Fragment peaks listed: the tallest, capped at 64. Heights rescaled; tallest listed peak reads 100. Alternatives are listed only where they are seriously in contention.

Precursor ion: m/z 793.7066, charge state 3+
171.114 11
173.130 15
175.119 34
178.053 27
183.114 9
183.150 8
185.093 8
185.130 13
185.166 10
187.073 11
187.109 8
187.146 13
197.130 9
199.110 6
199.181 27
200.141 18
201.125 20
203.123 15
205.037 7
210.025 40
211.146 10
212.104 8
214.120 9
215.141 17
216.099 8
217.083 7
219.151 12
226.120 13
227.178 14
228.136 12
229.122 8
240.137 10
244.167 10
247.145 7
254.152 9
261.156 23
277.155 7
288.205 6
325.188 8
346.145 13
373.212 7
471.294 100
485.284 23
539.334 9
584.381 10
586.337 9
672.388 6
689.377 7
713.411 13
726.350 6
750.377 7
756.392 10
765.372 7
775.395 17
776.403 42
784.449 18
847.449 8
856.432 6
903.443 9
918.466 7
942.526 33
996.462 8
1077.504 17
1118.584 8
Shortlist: {"VMDWDSTSADDTIGTAEIPLNK": "90%"}
PTMs: none | Molecular formula: C101H159N25O39S | Bond coverage: 7 of 21 | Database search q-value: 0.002 | Protein's organism: Saccharomyces cerevisiae | Neutral mass: 2378.098 Da | Residues whose order the peaks leave open: V1-D3, W4-I13, G14-T15, P19-L20, N21-K22
Fragment matches:
171.114 11 none
173.130 15 none
175.119 34 none
178.053 27 none
183.114 9 none
183.150 8 none
185.093 8 none
185.130 13 none
185.166 10 none
187.073 11 none
187.109 8 none
187.146 13 none
197.130 9 none
199.110 6 none
199.181 27 none
200.141 18 none
201.125 20 none
203.123 15 a2
205.037 7 none
210.025 40 none
211.146 10 none
212.104 8 none
214.120 9 none
215.141 17 none
216.099 8 none
217.083 7 none
219.151 12 none
226.120 13 none
227.178 14 none
228.136 12 none
229.122 8 none
240.137 10 none
244.167 10 none
247.145 7 none
254.152 9 none
261.156 23 y2
277.155 7 none
288.205 6 none
325.188 8 int(PLN)
346.145 13 b3
373.212 7 none
471.294 100 y4
485.284 23 none
539.334 9 none
584.381 10 y5
586.337 9 none
672.388 6 none
689.377 7 none
713.411 13 y6
726.350 6 none
750.377 7 none
756.392 10 none
765.372 7 none
775.395 17 none
776.403 42 none
784.449 18 y7
847.449 8 none
856.432 6 none
903.443 9 none
918.466 7 none
942.526 33 y9
996.462 8 none
1077.504 17 none
1118.584 8 none

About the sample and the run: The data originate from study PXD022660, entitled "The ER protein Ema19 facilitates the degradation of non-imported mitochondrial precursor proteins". Species listed for the study: Chlamydomonas reinhardtii and Saccharomyces cerevisiae. Sample details: material: cell lysate; medium: full medium with 2% glucose; extract: GFP-Trap co-immunoprecipitation, on-bead tryptic digest. Enzymatic digestion was performed using trypsin. Acquisition was done on Q Exactive HF. Where isotope peaks gave a fragment's charge, it was converted to its singly charged m/z.